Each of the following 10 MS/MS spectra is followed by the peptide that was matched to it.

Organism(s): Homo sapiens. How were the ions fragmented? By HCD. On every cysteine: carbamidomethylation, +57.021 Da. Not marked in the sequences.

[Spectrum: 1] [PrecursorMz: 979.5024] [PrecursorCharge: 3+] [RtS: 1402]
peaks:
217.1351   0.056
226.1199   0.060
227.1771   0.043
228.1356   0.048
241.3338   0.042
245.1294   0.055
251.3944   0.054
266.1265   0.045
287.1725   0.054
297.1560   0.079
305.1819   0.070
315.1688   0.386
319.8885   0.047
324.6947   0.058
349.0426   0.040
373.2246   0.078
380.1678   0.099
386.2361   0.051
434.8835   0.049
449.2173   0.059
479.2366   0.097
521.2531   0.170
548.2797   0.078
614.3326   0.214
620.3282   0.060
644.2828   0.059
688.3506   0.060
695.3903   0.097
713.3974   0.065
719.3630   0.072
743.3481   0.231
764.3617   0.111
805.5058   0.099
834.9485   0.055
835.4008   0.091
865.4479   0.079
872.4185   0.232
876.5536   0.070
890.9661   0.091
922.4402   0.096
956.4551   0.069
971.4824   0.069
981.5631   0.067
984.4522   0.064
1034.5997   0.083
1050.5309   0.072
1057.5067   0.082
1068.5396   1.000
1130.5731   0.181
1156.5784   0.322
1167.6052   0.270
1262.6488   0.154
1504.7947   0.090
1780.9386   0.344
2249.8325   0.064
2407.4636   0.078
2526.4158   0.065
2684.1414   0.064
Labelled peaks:
217.1351 int PF-28
228.1356 int LN
245.1294 int PF
266.1265 int HQ
287.1725 a(3)
297.1560 b(3)-18
305.1819 y(3)
315.1688 b(3)
373.2246 int PFK
380.1678 int GGHQ
449.2173 int PVHD
521.2531 y(5)
614.3326 int PGSPFK
620.3282 y(6)
872.4185 y(8)
890.9661 y(17)^2
971.4824 y(9)
1050.5309 y(10)-18
1057.5067 b(10)
1068.5396 y(10)
1156.5784 b(11)
1167.6052 y(11)
1780.9386 y(17)
Suggested sequence: SLNVTYGGHQVPGSPFKVPVHDVTDASK
Posterior probability: 0.90
Next best: none
Backbone bonds with an ion: 10 of 27
Species: Homo sapiens
Order not shown by the fragments: S1-N3, V4-Q10, P12-K17, H21-D22, T24-D25, A26-K28

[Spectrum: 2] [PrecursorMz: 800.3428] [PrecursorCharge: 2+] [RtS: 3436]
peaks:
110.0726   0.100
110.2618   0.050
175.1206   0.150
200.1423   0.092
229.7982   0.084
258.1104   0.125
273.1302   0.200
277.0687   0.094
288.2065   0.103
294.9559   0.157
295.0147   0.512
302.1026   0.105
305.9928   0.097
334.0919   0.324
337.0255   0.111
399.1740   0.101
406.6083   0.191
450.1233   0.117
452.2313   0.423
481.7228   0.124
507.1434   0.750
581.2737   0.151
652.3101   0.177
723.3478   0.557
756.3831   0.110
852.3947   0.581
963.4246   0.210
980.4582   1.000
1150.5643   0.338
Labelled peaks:
175.1206 y(1)
258.1104 int QE
452.2313 y(3)
481.7228 y(8)-18^2
581.2737 y(4)
652.3101 y(5)
723.3478 y(6)
852.3947 y(7)
963.4246 y(8)-17
980.4582 y(8)
1150.5643 y(10)
Suggested sequence: [Carbamyl]-M[Oxidation]VCGIQEAAENYR
Posterior probability: 0.90
Next best: none
Backbone bonds with an ion: 8 of 12
Species: Homo sapiens
Order not shown by the fragments: M1-C3, G4-I5, N11-Y12

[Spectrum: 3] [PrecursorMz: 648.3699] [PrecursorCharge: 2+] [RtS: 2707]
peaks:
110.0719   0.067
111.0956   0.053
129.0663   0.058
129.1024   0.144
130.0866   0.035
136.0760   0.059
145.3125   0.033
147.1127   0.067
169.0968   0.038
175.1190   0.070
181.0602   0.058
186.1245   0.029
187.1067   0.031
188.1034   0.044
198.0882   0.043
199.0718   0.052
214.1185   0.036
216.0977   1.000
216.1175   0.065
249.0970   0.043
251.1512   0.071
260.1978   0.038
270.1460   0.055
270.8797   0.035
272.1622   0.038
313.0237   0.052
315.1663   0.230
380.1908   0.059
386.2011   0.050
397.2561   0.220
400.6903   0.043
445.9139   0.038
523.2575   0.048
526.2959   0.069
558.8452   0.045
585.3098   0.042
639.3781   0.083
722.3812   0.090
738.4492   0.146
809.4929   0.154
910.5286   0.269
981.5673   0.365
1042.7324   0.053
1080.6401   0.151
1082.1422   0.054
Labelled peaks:
110.0719 immonium H
129.1024 y(1)-18
130.0866 y(1)-17
147.1127 y(1)
186.1245 int NV-28
188.1034 a(2)
198.0882 b(2)-18
199.0718 b(2)-17
214.1185 int NV
216.0977 b(2)
251.1512 int HI
260.1978 y(2)
272.1622 int VAT
315.1663 b(3)
380.1908 int LEH
386.2011 b(4)
397.2561 y(3)
526.2959 y(4)
639.3781 y(5)
738.4492 y(6)
809.4929 y(7)
910.5286 y(8)
981.5673 y(9)
1080.6401 y(10)
Suggested sequence: TNVATAVLEHIK
Posterior probability: 0.99
Next best: none
Backbone bonds with an ion: 10 of 11
Species: Homo sapiens
Order not shown by the fragments: T1-N2

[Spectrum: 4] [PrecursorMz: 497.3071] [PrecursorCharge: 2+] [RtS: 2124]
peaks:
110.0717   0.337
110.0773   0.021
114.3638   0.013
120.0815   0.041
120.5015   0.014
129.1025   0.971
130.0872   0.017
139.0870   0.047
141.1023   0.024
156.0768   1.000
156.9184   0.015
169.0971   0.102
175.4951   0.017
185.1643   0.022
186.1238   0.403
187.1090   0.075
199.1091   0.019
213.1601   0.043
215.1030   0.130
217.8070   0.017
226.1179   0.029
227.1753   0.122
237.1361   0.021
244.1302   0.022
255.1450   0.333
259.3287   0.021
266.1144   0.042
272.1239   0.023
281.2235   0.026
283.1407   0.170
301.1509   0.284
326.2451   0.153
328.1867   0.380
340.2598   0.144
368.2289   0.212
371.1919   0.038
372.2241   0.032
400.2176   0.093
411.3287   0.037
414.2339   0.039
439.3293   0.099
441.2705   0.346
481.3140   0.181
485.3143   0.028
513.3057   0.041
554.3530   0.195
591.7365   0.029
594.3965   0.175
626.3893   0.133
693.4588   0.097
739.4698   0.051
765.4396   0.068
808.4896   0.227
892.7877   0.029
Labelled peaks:
110.0717 immonium H
156.0768 y(1)
169.0971 b(2)-17
185.1643 int VL-28
186.1238 b(2)
187.1090 int DV-28
213.1601 int VL
215.1030 int DV
227.1753 int LL
237.1361 y(2)-18
244.1302 int KD
255.1450 y(2)
283.1407 b(3)-18
301.1509 b(3)
326.2451 int VLL
328.1867 int DVL
340.2598 int LLL
368.2289 y(3)
372.2241 a(4)
400.2176 b(4)
439.3293 int VLLL
441.2705 int DVLL
481.3140 y(4)
513.3057 b(5)
594.3965 y(5)
626.3893 b(6)
693.4588 y(6)
739.4698 b(7)
808.4896 y(7)
Suggested sequence: GKDVLLLVH
Posterior probability: 0.99
Next best: none
Backbone bonds with an ion: 7 of 8
Order not shown by the fragments: G1-K2

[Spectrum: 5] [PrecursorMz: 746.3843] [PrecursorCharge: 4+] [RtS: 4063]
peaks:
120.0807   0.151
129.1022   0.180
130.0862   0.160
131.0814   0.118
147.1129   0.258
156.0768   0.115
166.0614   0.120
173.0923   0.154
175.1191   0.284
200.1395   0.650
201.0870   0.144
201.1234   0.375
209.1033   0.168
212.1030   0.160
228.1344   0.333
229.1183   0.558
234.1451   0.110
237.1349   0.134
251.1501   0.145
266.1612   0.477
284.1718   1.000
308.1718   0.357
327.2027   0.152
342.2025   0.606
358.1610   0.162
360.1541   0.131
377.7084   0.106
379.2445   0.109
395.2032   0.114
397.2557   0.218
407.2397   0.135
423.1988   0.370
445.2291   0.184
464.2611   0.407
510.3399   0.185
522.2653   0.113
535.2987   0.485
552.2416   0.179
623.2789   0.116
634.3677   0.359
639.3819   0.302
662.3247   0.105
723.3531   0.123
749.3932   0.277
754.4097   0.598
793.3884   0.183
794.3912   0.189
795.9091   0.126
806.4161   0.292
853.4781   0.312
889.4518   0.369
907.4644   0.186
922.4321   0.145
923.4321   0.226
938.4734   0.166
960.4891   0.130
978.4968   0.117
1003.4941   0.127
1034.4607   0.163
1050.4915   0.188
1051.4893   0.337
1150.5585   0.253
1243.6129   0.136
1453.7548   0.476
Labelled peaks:
129.1022 y(1)-18
130.0862 y(1)-17
147.1129 y(1)
266.1612 y(2)-18
284.1718 y(2)
308.1718 int VHA
358.1610 int DEL
377.7084 y(6)^2
379.2445 y(3)-18
397.2557 y(3)
407.2397 int VVHA
423.1988 int HAVD
510.3399 y(4)
639.3819 y(5)
754.4097 y(6)
795.9091 y(14)^2
853.4781 y(7)
938.4734 y(17)^2
1243.6129 y(11)
1453.7548 y(13)
Suggested sequence: KVVHAVDGTAEN[Deamidated]GIHPLSSSEVDELIHK
Posterior probability: 0.90
Next best: none
Backbone bonds with an ion: 11 of 27
Species: Homo sapiens
Order not shown by the fragments: K1-E11, N12-I14, P16-L17, S18-E21

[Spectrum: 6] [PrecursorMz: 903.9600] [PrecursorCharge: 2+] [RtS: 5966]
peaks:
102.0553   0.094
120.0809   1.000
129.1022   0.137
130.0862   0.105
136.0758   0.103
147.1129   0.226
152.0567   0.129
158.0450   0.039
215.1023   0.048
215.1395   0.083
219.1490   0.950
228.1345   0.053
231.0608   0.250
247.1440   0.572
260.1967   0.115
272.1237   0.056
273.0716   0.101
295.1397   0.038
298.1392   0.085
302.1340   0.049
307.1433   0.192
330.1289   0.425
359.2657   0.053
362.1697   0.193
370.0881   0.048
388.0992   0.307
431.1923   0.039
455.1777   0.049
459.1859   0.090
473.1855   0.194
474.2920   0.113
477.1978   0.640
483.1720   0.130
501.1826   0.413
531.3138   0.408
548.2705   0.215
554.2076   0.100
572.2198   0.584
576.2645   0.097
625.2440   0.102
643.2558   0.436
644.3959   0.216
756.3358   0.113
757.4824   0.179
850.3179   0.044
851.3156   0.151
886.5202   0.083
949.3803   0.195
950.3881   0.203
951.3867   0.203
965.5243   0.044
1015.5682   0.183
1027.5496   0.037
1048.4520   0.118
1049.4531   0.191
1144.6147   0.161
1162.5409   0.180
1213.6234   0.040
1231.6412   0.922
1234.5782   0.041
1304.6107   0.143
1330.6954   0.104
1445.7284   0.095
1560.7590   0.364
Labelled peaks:
102.0553 immonium E
120.0809 immonium F
129.1022 y(1)-18
130.0862 y(1)-17
147.1129 y(1)
215.1023 int VD
219.1490 a(2)
231.0608 int DD
247.1440 b(2)
260.1967 y(2)
272.1237 int GDV
302.1340 int DVS
330.1289 int VDD
359.2657 y(3)
362.1697 b(3)
459.1859 b(4)-18
474.2920 y(4)
477.1978 b(4)
531.3138 y(5)
548.2705 a(5)
576.2645 b(5)
644.3959 y(6)
757.4824 y(7)
886.5202 y(8)
1015.5682 y(9)
1144.6147 y(10)
1213.6234 y(11)-18
1231.6412 y(11)
1330.6954 y(12)
1445.7284 y(13)
1560.7590 y(14)
Suggested sequence: FVDDVSEEELLGDVLK
Posterior probability: 0.99
Next best: none
Backbone bonds with an ion: 14 of 15
Species: Homo sapiens
Order not shown by the fragments: F1-V2

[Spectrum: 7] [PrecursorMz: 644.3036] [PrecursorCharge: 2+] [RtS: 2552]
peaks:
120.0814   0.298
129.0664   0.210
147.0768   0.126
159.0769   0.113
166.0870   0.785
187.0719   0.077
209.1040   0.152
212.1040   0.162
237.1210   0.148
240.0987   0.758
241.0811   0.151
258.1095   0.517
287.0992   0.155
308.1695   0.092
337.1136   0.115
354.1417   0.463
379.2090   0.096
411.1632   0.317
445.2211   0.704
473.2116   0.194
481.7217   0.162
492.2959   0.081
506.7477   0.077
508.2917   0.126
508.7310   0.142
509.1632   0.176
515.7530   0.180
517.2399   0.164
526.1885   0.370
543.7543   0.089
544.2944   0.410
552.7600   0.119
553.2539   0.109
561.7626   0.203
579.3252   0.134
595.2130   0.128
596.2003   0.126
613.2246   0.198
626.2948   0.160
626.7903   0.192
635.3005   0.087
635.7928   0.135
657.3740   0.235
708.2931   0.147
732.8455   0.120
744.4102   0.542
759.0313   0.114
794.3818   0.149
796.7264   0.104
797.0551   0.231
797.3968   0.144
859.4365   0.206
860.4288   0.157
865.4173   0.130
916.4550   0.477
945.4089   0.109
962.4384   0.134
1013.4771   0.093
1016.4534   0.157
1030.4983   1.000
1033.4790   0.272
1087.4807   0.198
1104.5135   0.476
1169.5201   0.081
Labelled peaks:
120.0814 immonium F
166.0870 y(1)
209.1040 int HA
237.1210 y(2)
240.0987 b(2)-18
241.0811 b(2)-17
258.1095 b(2)
287.0992 int NGD
354.1417 b(3)-18
379.2090 int VHAA
411.1632 b(4)-18
445.2211 y(4)
481.7217 b(9)-18^2
506.7477 y(10)-18^2
515.7530 y(10)^2
517.2399 b(10)-18^2
526.1885 b(5)-18
544.2944 y(5)
552.7600 b(11)-18^2
553.2539 b(11)-17^2
561.7626 b(11)^2
613.2246 b(6)-18
635.3005 p-18^2
635.7928 p-17^2
657.3740 y(6)
744.4102 y(7)
859.4365 y(8)
916.4550 y(9)
962.4384 b(9)-18
1013.4771 y(10)-17
1030.4983 y(10)
1033.4790 b(10)-18
1104.5135 b(11)-18
Suggested sequence: EQNGDSLVHAAF
Posterior probability: 0.99
Next best: none
Backbone bonds with an ion: 9 of 11
Species: Homo sapiens
Order not shown by the fragments: E1-Q2, H9-A10

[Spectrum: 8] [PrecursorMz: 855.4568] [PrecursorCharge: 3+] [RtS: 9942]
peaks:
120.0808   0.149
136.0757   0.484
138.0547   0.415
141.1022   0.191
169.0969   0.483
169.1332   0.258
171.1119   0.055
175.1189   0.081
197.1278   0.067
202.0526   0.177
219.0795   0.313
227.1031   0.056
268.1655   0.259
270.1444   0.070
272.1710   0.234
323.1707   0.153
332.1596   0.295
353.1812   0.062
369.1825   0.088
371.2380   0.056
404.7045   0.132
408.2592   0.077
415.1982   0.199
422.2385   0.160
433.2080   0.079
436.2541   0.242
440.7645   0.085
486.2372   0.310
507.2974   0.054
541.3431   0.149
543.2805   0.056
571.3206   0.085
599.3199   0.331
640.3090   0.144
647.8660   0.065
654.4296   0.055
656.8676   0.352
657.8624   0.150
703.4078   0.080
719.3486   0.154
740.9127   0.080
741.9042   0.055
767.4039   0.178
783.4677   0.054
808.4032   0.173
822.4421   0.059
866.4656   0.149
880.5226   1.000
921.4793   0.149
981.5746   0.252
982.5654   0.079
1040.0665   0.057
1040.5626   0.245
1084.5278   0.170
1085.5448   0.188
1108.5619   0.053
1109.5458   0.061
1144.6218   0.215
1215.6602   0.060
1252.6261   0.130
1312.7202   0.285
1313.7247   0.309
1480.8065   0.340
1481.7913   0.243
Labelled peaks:
136.0757 immonium Y
141.1022 int AP-28
169.0969 int AP
169.1332 int PV-28
171.1119 int VA
175.1189 y(1)
197.1278 int PV
219.0795 b(2)
227.1031 int PE
268.1655 int PVA
272.1710 y(2)
323.1707 int APGP
332.1596 int YPA
371.2380 y(3)
415.1982 b(4)
422.2385 b(5)-64
433.2080 int PAYT
436.2541 int PGPAL
440.7645 y(8)^2
486.2372 b(5)
541.3431 y(5)
599.3199 int PGPALY
640.3090 b(7)
647.8660 y(12)-18^2
654.4296 y(6)
656.8676 y(12)^2
719.3486 b(8)-18
740.9127 y(14)^2
783.4677 y(7)
808.4032 b(9)
822.4421 y(15)^2
880.5226 y(8)
921.4793 b(10)
981.5746 y(9)
1040.0665 y(20)^2
1144.6218 y(10)
1215.6602 y(11)
1252.6261 b(13)
1312.7202 y(12)
1313.7247 y(12) M+1
1480.8065 y(14)
Suggested sequence: AM[Oxidation]PVAPGPALYPAPAYTPELGLVPR
Posterior probability: 0.99
Next best: none
Backbone bonds with an ion: 18 of 24
Species: Homo sapiens
Order not shown by the fragments: A1-M2, P3-V4, P6-G7, P8-A9, P12-A13, G21-L22

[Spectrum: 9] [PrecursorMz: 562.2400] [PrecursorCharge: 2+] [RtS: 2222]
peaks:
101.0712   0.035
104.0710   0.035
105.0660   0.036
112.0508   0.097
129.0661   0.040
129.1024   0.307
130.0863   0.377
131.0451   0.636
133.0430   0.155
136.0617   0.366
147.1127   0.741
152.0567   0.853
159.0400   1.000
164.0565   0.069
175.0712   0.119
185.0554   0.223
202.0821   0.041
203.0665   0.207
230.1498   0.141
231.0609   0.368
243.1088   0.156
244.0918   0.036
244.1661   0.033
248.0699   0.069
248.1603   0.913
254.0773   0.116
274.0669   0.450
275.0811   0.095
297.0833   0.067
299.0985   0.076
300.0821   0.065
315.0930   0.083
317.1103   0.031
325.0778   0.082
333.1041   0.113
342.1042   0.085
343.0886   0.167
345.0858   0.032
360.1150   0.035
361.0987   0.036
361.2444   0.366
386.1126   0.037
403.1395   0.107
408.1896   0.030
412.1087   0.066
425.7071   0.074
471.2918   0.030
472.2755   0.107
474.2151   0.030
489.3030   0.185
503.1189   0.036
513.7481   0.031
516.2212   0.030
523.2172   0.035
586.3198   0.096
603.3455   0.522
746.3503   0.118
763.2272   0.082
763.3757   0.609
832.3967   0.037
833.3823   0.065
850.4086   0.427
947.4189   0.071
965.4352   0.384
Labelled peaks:
101.0712 immonium Q
129.1024 y(1)-18
130.0863 y(1)-17
131.0451 a(1)
133.0430 immonium C(cam)
147.1127 y(1)
159.0400 b(1)
175.0712 int DS-28
185.0554 int DS-18
203.0665 int DS
230.1498 y(2)-18
243.1088 int NQ
248.0699 int SC
248.1603 y(2)
274.0669 b(2)
275.0811 int CN
333.1041 a(3)
343.0886 b(3)-18
361.0987 b(3)
361.2444 y(3)
403.1395 int CNQ
425.7071 y(7)^2
471.2918 y(4)-18
472.2755 y(4)-17
474.2151 y(8)-18^2
489.3030 y(4)
503.1189 b(4)-18
516.2212 int CNQL
586.3198 y(5)-17
603.3455 y(5)
746.3503 y(6)-17
763.2272 b(6)
763.3757 y(6)
832.3967 y(7)-18
833.3823 y(7)-17
850.4086 y(7)
947.4189 y(8)-18
965.4352 y(8)
Suggested sequence: [Carbamyl]-DDSCNQLTK
Posterior probability: 0.99
Next best: none
Backbone bonds with an ion: 8 of 8
Species: Homo sapiens
Order not shown by the fragments: none

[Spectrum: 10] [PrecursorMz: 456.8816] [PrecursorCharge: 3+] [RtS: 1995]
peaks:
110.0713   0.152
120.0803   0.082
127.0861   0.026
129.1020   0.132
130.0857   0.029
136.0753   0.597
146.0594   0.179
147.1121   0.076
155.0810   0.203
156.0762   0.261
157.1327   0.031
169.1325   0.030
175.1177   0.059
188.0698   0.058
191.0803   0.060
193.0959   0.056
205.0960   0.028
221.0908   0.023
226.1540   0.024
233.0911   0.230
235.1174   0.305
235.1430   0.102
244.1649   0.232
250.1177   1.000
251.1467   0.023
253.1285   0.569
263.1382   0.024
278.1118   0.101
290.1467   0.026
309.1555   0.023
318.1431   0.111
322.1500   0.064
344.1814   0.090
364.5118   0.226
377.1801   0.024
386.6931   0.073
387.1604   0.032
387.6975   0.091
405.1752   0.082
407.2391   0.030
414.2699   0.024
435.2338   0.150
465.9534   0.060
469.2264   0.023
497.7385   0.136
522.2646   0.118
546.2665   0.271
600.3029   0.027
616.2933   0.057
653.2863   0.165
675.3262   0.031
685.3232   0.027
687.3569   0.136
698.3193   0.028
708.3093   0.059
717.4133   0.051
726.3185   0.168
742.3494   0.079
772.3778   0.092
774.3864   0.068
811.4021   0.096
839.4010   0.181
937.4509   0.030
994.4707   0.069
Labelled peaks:
110.0713 immonium H
127.0861 int PG-28
136.0753 immonium Y
155.0810 int PG
156.0762 y(1)
193.0959 int GY-28
221.0908 int GY
235.1174 y(2)-18
250.1177 a(2)
253.1285 y(2)
278.1118 b(2)
318.1431 int YPG
322.1500 int PSH
344.1814 y(6)^2
364.5118 y(10)^3
387.6975 y(7)^2
405.1752 int PGYS
435.2338 int PSHI
469.2264 y(8)^2
497.7385 y(9)^2
546.2665 y(10)^2
687.3569 y(6)
774.3864 y(7)
937.4509 y(8)
994.4707 y(9)
Suggested sequence: NYPGYSPSHIPH
Posterior probability: 0.99
Next best: none
Backbone bonds with an ion: 7 of 11
Species: Homo sapiens
Order not shown by the fragments: N1-Y2, P7-I10